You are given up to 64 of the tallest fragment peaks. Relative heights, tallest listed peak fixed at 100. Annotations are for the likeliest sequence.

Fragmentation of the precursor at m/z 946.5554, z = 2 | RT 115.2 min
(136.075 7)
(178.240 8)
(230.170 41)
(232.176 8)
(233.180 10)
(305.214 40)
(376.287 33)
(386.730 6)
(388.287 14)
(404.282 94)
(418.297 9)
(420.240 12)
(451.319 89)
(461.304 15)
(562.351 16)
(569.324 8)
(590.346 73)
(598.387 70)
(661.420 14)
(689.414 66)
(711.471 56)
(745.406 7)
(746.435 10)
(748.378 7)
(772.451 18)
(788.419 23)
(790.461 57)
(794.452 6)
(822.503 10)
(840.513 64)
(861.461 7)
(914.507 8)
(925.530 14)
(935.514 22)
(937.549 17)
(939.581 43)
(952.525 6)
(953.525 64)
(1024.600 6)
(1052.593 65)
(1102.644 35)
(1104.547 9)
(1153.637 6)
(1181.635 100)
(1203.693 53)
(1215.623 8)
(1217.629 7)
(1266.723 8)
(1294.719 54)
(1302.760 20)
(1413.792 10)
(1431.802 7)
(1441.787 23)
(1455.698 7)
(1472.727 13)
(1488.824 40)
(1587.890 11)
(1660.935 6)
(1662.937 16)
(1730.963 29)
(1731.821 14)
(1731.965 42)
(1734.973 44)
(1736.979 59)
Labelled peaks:
| m/z | ion |
|---|---|
| 1181.635 | b8 |
| 404.282 | b1 |
| 451.319 | y1 |
| 590.346 | b3 |
| 598.387 | y2 |
| 689.414 | b4 |
| 1052.593 | b7 |
| 840.513 | y4 |
| 953.525 | b6 |
| 790.461 | b5 |
| 711.471 | y3 |
| 1294.719 | b9 |
| 1203.693 | y7 |
| 939.581 | y5 |
| 1488.824 | y10 |
| 305.214 | intact tag |
| 1102.644 | y6 |
| 376.287 | a1 |
| 1441.787 | b10 |
| 935.514 | b6-H2O |
| 1302.760 | y8 |
| 772.451 | b5-H2O |
| 937.549 | precursor-H2O^2+ |
| 562.351 | a3 |
| 461.304 | b2 |
| 661.420 | a4 |
| 925.530 | a6 |
| 822.503 | y4-H2O |
| 1413.792 | y9-H2O |
| 1266.723 | a9 |
| 136.075 | imm. Y |
| 1431.802 | y9 |
| 1024.600 | a7 |
| 1153.637 | a8 |
Proposed sequence: [TMTpro]-VGEVTYVELFK[TMTpro]
Assignment confidence: 0.99
Modifications: a TMTpro tag on the N-terminus and a TMTpro tag on K11; Formula: C77[13C]14H144N14[15N]4O24; Precursor error: +0.6 ppm; Explained intensity: 74%; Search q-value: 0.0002; Organism: Homo sapiens; Observed mass: 1891.096 Da; Order not fixed by the main ion series: none

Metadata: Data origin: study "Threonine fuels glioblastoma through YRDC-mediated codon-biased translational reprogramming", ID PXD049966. The biological material was derived from Homo sapiens. Experimental condition: strain: GSC456; material: glioblastoma stem cells; health: glioblastoma; fraction: 04. The digesting enzyme was trypsin. Data were collected with HCD fragmentation on Orbitrap Fusion Lumos.